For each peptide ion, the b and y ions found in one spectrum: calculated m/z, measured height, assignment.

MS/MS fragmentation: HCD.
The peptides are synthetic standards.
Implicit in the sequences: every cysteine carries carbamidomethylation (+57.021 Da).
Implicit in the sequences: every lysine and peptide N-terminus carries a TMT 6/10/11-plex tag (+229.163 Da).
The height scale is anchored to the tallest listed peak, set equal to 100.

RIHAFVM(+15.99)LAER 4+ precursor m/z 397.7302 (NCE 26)
{175.119, 12} y1;
{188.103, 1} y3(2+);
{244.645, 1} y4(2+);
{285.511, 2} b5(3+);
{304.162, 18} y2;
{318.163, 1} y5(2+);
{318.534, 1} b6(3+);
{318.711, 2} b3(2+);
{354.229, 10} b4(2+);
{367.546, 4} b7(3+);
{375.199, 41} y3;
{427.764, 55} b5(2+);
{477.298, 100} b6(2+);
{488.283, 33} y4;
{550.815, 35} b7(2+);
{607.357, 5} b8(2+);
{635.318, 4} y5;
{854.520, 1} b5

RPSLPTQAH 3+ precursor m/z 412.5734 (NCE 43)
{156.077, 100} y1;
{193.639, 1} b1(2+);
{227.114, 12} y2;
{242.166, 4} b2(2+);
{285.682, 11} b3(2+);
{342.224, 14} b4(2+);
{386.271, 10} b1;
{390.750, 12} b5(2+);
{441.274, 9} b6(2+);
{456.220, 2} y4;
{505.303, 5} b7(2+);
{570.356, 6} b3;
{683.440, 11} b4;
{780.493, 1} b5;
{881.541, 4} b6

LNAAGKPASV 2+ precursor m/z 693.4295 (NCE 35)
{205.118, 3} y2;
{276.155, 1} y3;
{343.254, 50} b1;
{373.208, 15} y4;
{457.297, 28} b2;
{507.329, 100} b6(2+);
{528.334, 26} b3;
{555.855, 5} b7(2+);
{591.374, 38} b8(2+);
{599.371, 23} b4;
{634.890, 33} b9(2+);
{656.393, 10} b5;
{730.466, 7} y5;
{787.488, 21} y6;
{858.525, 31} y7;
{929.562, 11} y8;
{1013.651, 7} b6;
{1043.605, 22} y9

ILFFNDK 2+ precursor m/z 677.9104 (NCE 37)
{343.254, 100} b1;
{376.276, 100} y1;
{456.338, 69} b2;
{491.303, 17} y2;
{603.407, 44} b3;
{605.346, 32} y3;
{750.475, 18} b4;
{752.414, 45} y4;
{864.518, 10} b5;
{899.482, 51} y5;
{979.545, 35} b6;
{1012.567, 61} y6

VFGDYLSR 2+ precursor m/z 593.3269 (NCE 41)
{175.119, 46} y1;
{262.151, 9} y2;
{329.239, 26} b1;
{375.235, 4} y3;
{476.307, 9} b2;
{533.328, 8} b3;
{538.298, 67} y4;
{648.355, 100} b4;
{653.325, 2} y5;
{710.347, 6} y6;
{811.419, 30} b5;
{857.415, 21} y7;
{924.503, 6} b6

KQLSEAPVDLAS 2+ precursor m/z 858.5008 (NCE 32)
{177.087, 2} y2;
{558.345, 47} b6(2+);
{587.428, 3} b1;
{601.319, 3} y6;
{606.871, 12} b7(2+);
{656.405, 13} b8(2+);
{713.919, 100} b9(2+);
{715.487, 2} b2;
{770.461, 17} b10(2+);
{805.980, 8} b11(2+);
{828.571, 2} b3;
{915.603, 1} b4;
{1044.645, 6} b5;
{1115.682, 8} b6

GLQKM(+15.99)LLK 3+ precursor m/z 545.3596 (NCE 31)
{287.192, 31} b1;
{376.276, 79} y1;
{400.276, 39} b2;
{443.300, 100} b4(2+);
{489.360, 80} y2;
{516.817, 58} b5(2+);
{528.334, 29} b3;
{553.872, 29} y5(2+);
{573.359, 71} b6(2+);
{602.444, 48} y3;
{617.901, 33} y6(2+);
{629.901, 65} b7(2+);
{674.444, 18} y7(2+);
{749.479, 16} y4;
{1258.796, 16} b7

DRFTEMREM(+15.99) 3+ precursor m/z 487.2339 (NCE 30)
{166.053, 50} y1;
{251.153, 100} b2(2+);
{345.197, 100} b1;
{439.732, 100} b5(2+);
{505.252, 50} b6(2+);
{558.252, 25} y8(2+);
{582.237, 50} y4;
{647.824, 25} b8(2+);
{711.280, 25} y5

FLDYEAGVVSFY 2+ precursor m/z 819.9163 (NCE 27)
{182.081, 7} y1;
{329.150, 19} y2;
{416.182, 6} y3;
{515.250, 4} y4;
{605.350, 7} b3;
{768.413, 7} b4;
{897.456, 24} b5;
{968.493, 20} b6;
{1025.514, 100} b7;
{1124.583, 59} b8;
{1223.651, 39} b9;
{1310.683, 15} b10